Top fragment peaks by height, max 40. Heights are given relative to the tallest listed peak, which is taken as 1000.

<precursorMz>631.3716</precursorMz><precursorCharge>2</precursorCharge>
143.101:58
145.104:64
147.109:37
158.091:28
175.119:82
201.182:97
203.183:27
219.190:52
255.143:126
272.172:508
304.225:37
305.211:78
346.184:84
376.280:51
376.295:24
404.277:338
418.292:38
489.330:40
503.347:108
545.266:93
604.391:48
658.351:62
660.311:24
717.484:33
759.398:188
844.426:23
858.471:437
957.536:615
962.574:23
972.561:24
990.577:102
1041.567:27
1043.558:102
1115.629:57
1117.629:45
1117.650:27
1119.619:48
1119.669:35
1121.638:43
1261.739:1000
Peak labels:
175.119	y1+ +R
272.172	y2+ +P
545.266	y5+ +GSE
658.351	y6+ +L
759.398	y7+ +T
858.471	y8+ +V
404.277	b1+ +[iTRAQ8plex]-V
503.347	b2+ +V
604.391	b3+ +T
717.484	b4+ +L
990.577	b7+ +GSE
158.091	y1-NH3+
255.143	y2-NH3+
972.561	b7-H2O+
1261.739	parent+
305.211	cleaved tag
Call: [iTRAQ8plex]-VVTLGSEPR, 99%
Mods: an iTRAQ 8-plex tag on the N-terminus
Molecular formula: C48[13C]7H96N15[15N]O17
Precursor error: -4.6 ppm
Cleavages seen: 6 of 8
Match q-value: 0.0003
Protein: A-type ATP synthase subunit A (atpA, A0A097QSG0)
Protein positions: 371-379
Organism: Thermococcus eurythermalis
Measured neutral mass: 1260.729 Da

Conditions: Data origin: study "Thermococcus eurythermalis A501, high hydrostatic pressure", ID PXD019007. The sample is from Thermococcus eurythermalis. The sample: strain: A501; material: cells; medium: Thermococcales rich medium; genome: CP008887-CP008888. The peptides result from digestion with trypsin. Instrument for these spectra: TripleTOF 5600.